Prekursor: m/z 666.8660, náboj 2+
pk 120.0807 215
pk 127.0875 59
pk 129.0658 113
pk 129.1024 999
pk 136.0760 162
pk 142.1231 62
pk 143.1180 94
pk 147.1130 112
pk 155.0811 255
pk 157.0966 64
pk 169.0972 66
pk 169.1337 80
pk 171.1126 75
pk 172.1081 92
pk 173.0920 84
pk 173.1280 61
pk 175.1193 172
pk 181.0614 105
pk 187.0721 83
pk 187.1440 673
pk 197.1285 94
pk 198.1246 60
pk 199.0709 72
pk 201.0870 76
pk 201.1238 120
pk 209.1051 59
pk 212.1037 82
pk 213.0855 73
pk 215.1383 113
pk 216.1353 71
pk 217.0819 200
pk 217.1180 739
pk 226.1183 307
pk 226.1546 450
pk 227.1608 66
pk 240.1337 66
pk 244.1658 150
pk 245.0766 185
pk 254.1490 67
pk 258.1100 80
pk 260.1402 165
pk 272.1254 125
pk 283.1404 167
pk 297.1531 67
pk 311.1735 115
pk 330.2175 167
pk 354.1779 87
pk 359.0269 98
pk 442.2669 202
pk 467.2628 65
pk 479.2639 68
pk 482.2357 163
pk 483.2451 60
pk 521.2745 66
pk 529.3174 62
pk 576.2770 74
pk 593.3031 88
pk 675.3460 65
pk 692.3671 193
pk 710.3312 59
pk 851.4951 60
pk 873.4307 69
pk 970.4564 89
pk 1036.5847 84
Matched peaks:
- y2, 217.12
- y4, 442.27
- y8, 851.50
- y11, 1036.58
- b2, 129.07
- b4, 297.15
- b5, 354.18
- b7, 482.24
- a3, 172.11
Interpretation: AGAPGAGPVNVPKPT 50%

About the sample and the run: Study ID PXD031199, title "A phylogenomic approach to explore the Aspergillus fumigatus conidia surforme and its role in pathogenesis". Digestion: trypsin. Acquisition was done on Q Exactive HF.